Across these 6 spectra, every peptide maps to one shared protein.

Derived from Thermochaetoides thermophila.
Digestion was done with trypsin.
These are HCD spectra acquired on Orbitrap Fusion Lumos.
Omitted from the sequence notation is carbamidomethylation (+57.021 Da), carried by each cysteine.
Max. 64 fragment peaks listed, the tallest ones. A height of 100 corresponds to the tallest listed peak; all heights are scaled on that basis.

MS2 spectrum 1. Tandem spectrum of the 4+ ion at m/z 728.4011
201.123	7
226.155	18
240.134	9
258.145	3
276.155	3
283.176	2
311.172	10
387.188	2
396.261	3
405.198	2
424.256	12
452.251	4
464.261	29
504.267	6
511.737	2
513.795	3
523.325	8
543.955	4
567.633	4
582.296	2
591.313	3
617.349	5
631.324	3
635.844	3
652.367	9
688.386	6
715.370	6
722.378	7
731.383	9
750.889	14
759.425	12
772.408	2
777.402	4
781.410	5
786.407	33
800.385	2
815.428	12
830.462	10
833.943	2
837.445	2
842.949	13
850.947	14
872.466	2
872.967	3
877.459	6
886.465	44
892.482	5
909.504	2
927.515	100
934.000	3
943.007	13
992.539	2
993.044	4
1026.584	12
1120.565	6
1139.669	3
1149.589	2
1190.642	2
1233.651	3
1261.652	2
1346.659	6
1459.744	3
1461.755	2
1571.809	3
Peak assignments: 276.155 is y2 +EK; 405.198 is y3 +E; 504.267 is y4 +V; 617.349 is y5 +L; 688.386 is y6 +A; 759.425 is y7 +A; 830.462 is y8 +A; 927.515 is y9 +P; 464.261 is y9²⁺; 1026.584 is y10 +V; 513.795 is y10²⁺; 1139.669 is y11 +I; 201.123 is b2 +TV; 523.325 is b5 +PKP; 652.367 is b6 +E; 1190.642 is b11; 1461.755 is b14 +PSS; 731.383 is b14²⁺; 815.428 is b16²⁺ +PA; 543.955 is b16³⁺; 850.947 is b17²⁺ +A; 567.633 is b17³⁺; 886.465 is b18²⁺ +A; 591.313 is b18³⁺; 943.007 is b19²⁺ +I; 992.539 is b20²⁺ +V; 258.145 is y2-H2O; 387.188 is y3-H2O; 909.504 is y9-H2O; 635.844 is b12-NH3²⁺; 722.378 is b14-H2O²⁺; 877.459 is b18-H2O²⁺; 934.000 is b19-H2O²⁺; 226.155 is internal-PK; 240.134 is internal-PAA; 311.172 is internal-PAAA; 424.256 is internal-PAAAI; 452.251 is internal-PKPE; 993.044 is b20²⁺ 13C
Proposed sequence: TVPKPEPPKSEPSSPAAAIVPAAALVEEK, probability 99%

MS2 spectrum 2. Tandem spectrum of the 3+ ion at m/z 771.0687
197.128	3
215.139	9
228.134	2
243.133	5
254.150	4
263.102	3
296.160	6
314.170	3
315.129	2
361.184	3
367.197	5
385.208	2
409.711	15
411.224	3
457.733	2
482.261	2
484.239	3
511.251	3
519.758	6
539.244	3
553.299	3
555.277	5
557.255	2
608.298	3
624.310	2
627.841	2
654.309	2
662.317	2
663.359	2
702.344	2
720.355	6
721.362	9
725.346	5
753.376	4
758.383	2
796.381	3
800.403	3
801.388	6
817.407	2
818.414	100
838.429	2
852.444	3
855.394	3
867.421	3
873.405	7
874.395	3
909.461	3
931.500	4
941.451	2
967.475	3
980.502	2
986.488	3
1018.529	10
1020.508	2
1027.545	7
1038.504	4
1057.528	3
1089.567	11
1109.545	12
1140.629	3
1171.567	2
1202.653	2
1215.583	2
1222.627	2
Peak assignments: 624.310 is y5; 721.362 is y6 +P; 361.184 is y6²⁺; 818.414 is y7 +P; 409.711 is y7²⁺; 931.500 is y8 +I; 1018.529 is y9 +S; 1089.567 is y10 +A; 1202.653 is y11 +I; 243.133 is b2 +EI; 314.170 is b3 +A; 385.208 is b4 +A; 557.255 is b6 +GD; 654.309 is b7 +P; 753.376 is b8 +V; 852.444 is b9 +V; 967.475 is b10 +D; 1038.504 is b11 +A; 1109.545 is b12 +A; 1222.627 is b13 +I; 800.403 is y7-H2O; 801.388 is y7-NH3; 296.160 is b3-H2O; 367.197 is b4-H2O; 539.244 is b6-H2O; 215.139 is a2; 197.128 is internal-PV; 315.129 is internal-AAGD; 411.224 is internal-DPVV; 482.261 is internal-PVVDA; 553.299 is internal-PVVDAA
Proposed sequence: EIAAGDPVVDAAIASIPPSAYQR, probability 99%

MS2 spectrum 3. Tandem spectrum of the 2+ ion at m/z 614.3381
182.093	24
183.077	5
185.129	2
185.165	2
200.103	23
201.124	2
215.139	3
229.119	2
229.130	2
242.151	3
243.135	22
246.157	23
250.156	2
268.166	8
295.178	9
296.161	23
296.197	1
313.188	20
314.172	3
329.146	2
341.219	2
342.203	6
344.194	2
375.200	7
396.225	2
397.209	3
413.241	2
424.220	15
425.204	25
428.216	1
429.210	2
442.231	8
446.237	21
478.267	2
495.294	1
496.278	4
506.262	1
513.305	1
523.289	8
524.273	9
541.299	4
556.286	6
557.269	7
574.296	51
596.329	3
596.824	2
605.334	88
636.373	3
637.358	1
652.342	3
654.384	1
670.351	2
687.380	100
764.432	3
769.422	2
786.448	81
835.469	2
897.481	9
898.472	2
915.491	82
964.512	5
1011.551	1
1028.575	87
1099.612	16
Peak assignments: 246.157 is y2 +AR; 375.200 is y3 +E; 446.237 is y4 +A; 574.296 is y5 +Q; 687.380 is y6 +I; 344.194 is y6²⁺; 786.448 is y7 +V; 915.491 is y8 +E; 1028.575 is y9 +L; 1099.612 is y10 +A; 200.103 is b2 +QA; 313.188 is b3 +L; 442.231 is b4 +E; 541.299 is b5 +V; 654.384 is b6 +I; 229.130 is y2-NH3; 429.210 is y4-NH3; 556.286 is y5-H2O; 557.269 is y5-NH3; 670.351 is y6-NH3; 769.422 is y7-NH3; 897.481 is y8-H2O; 898.472 is y8-NH3; 1011.551 is y9-NH3; 182.093 is b2-H2O; 183.077 is b2-NH3; 295.178 is b3-H2O; 296.161 is b3-NH3; 424.220 is b4-H2O; 425.204 is b4-NH3; 523.289 is b5-H2O; 524.273 is b5-NH3; 636.373 is b6-H2O; 637.358 is b6-NH3; 764.432 is b7-H2O; 835.469 is b8-H2O; 964.512 is b9-H2O; 513.305 is a5; 605.334 is precursor-H2O²⁺; 185.129 is internal-AL; 201.124 is internal-EV-CO; 215.139 is internal-LE-CO; 229.119 is internal-EV; 242.151 is internal-IQ; 243.135 is internal-LE; 314.172 is internal-ALE; 329.146 is internal-QAE; 341.219 is internal-VIQ; 342.203 is internal-LEV; 413.241 is internal-ALEV
Proposed sequence: QALEVIQAEAR, probability 99%

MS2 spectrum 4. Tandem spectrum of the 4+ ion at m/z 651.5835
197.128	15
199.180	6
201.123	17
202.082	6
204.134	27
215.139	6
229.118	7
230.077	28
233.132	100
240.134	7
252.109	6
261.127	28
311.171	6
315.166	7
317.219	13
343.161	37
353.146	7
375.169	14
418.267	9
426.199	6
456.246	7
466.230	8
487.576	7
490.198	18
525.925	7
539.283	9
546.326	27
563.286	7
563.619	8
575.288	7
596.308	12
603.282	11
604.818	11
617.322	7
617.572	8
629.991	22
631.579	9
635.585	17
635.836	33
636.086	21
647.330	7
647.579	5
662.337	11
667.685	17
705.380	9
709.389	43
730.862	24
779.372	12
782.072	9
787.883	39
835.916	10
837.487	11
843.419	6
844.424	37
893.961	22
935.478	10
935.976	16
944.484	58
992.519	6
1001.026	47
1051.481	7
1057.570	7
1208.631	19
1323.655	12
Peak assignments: 204.134 is y2 +GK; 317.219 is y3 +I; 418.267 is y4 +T; 546.326 is y6 +GA; 709.389 is y7 +Y; 837.487 is y8 +K; 1208.631 is y12; 604.818 is y12²⁺; 1323.655 is y13 +D; 662.337 is y13²⁺; 730.862 is y14²⁺ +H; 487.576 is y14³⁺; 787.883 is y15²⁺ +N; 844.424 is y16²⁺ +I; 563.286 is y16³⁺; 893.961 is y17²⁺ +V; 596.308 is y17³⁺; 944.484 is y18²⁺ +T; 629.991 is y18³⁺; 1001.026 is y19²⁺ +I; 667.685 is y19³⁺; 1057.570 is y20²⁺ +I; 705.380 is y20³⁺; 261.127 is b2 +M[+15.9949]L; 375.169 is b3 +N; 490.198 is b4 +D; 603.282 is b5 +I; 201.123 is y4-NH3²⁺; 779.372 is y15-NH3²⁺; 835.916 is y16-NH3²⁺; 935.478 is y18-H2O²⁺; 935.976 is y18-NH3²⁺; 992.519 is y19-NH3²⁺; 197.128 is b2-CH4SO; 311.171 is b3-CH4SO; 426.199 is b4-CH4SO; 539.283 is b5-CH4SO; 233.132 is a2; 575.288 is a5; 635.585 is precursor-CH4SO⁴⁺; 647.330 is precursor-NH3⁴⁺; 202.082 is internal-ND-CO; 215.139 is internal-IT; 229.118 is internal-DI; 230.077 is internal-ND; 252.109 is internal-NH; 343.161 is internal-LND; 456.246 is internal-LNDI; 563.619 is y16³⁺ 13C; 635.836 is precursor-CH4SO⁴⁺ 13C; 636.086 is precursor-CH4SO⁴⁺ 13C2; 647.579 is precursor-NH3⁴⁺ 13C
Proposed sequence: M[+15.9949]LNDIITVINHDGANEKYGATIGK, probability 99%

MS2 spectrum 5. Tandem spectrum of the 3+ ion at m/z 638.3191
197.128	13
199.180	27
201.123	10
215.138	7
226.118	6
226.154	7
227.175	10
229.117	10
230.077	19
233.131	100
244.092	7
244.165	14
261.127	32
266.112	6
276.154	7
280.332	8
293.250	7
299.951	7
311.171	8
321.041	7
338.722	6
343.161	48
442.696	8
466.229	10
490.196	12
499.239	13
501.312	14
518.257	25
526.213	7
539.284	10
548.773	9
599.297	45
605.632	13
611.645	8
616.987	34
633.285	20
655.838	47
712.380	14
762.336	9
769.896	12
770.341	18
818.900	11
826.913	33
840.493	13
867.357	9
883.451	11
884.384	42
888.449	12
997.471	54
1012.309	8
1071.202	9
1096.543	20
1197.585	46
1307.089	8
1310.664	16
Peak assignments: 276.154 is y2 +EK; 518.257 is y5 +GAN; 633.285 is y6 +D; 770.341 is y7 +H; 884.384 is y8 +N; 442.696 is y8²⁺; 997.471 is y9 +I; 499.239 is y9²⁺; 1096.543 is y10 +V; 548.773 is y10²⁺; 1197.585 is y11 +T; 599.297 is y11²⁺; 1310.664 is y12 +I; 655.838 is y12²⁺; 712.380 is y13²⁺ +I; 769.896 is y14²⁺ +D; 826.913 is y15²⁺ +N; 883.451 is y16²⁺ +L; 261.127 is b2 +M[+15.9949]L; 490.196 is b4 +ND; 867.357 is y8-NH3; 197.128 is b2-CH4SO; 311.171 is b3-CH4SO; 539.284 is b5-CH4SO; 233.131 is a2; 616.987 is precursor-CH4SO³⁺; 199.180 is internal-II-CO; 201.123 is internal-TV; 215.138 is internal-IT; 227.175 is internal-II; 229.117 is internal-DI; 230.077 is internal-ND; 244.092 is internal-NE; 343.161 is internal-LND
Proposed sequence: M[+15.9949]LNDIITVINHDGANEK, probability 99%

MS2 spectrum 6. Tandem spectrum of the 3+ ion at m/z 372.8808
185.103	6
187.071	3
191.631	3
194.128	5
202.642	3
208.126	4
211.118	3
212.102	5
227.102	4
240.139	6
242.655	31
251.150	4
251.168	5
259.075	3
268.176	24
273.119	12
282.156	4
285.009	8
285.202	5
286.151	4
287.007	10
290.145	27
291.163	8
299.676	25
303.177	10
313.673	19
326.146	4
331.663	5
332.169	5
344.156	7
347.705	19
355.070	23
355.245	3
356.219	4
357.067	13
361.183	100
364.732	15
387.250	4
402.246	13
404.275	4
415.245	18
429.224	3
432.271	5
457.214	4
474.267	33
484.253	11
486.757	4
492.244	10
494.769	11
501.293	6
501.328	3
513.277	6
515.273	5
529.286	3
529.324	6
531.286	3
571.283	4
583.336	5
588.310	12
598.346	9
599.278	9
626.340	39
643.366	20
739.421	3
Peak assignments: 290.145 is y2 +DR; 361.183 is y3 +A; 474.267 is y4 +I; 588.310 is y5 +N; 494.769 is y8²⁺ +RFP; 285.202 is b2 +KR; 432.271 is b3 +F; 529.324 is b4 +P; 643.366 is b5 +N; 273.119 is y2-NH3; 344.156 is y3-NH3; 571.283 is y5-NH3; 268.176 is b2-NH3; 415.245 is b3-NH3; 208.126 is b3-NH3²⁺; 626.340 is b5-NH3; 313.673 is b5-NH3²⁺; 739.421 is b6-NH3; 404.275 is a3; 501.328 is a4; 187.071 is internal-AD; 212.102 is internal-PN; 515.273 is internal-RFPN
Proposed sequence: KRFPNIADR, probability 99%

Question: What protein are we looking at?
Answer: MICOS complex subunit MIC60 (CTHT_0073820, G0SHY5, Chaetomium thermophilum).

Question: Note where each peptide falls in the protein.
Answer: KRFPNIADR (163-171), TVPKPEPPKSEPSSPAAAIVPAAALVEEK (258-286), MLNDIITVINHDGANEK (333-349), MLNDIITVINHDGANEKYGATIGK (333-356), EIAAGDPVVDAAIASIPPSAYQR (539-561), QALEVIQAEAR (674-684).

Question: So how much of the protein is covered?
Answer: The protein has 693 residues and they cover 96 of them (14%).